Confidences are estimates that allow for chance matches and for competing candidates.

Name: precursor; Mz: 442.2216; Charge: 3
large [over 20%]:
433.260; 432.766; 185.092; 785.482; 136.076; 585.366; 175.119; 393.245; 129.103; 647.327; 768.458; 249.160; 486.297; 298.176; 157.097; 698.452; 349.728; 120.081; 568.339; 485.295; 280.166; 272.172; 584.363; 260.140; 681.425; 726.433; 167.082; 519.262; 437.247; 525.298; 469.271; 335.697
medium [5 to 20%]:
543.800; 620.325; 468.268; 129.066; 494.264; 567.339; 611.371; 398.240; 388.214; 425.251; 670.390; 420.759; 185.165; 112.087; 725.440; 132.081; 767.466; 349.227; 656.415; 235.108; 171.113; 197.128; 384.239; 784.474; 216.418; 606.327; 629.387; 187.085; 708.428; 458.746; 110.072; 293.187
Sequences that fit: {"TWFDKPNFNR": "fairly high, 90%"}
Molecular formula: C62H85N17O16; Monoisotopic mass: 1323.6360 Da; Precursor error: +5.2 ppm; Share of listed intensity explained: 13%; Backbone bonds with an ion: 4 of 9; From protein: RNA-binding protein 26 (Rbm26, Q6NZN0); Protein's organism: Mus musculus; Precursor neutral mass: 1323.643 Da
Peaks accounted for: 175.119 -> y1; 647.327 -> y5; 388.214 -> y6++; 519.262 -> y8++; 260.140 -> a2; 112.087 -> immonium R-NH3; 120.081 -> immonium F

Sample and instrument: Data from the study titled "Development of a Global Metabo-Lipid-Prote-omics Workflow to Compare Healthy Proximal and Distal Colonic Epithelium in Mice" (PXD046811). Taxonomy: Mus musculus. Sample conditions: genotype: wild type; health: healthy. The digest was prepared with trypsin. Acquired on Q Exactive HF-X with HCD.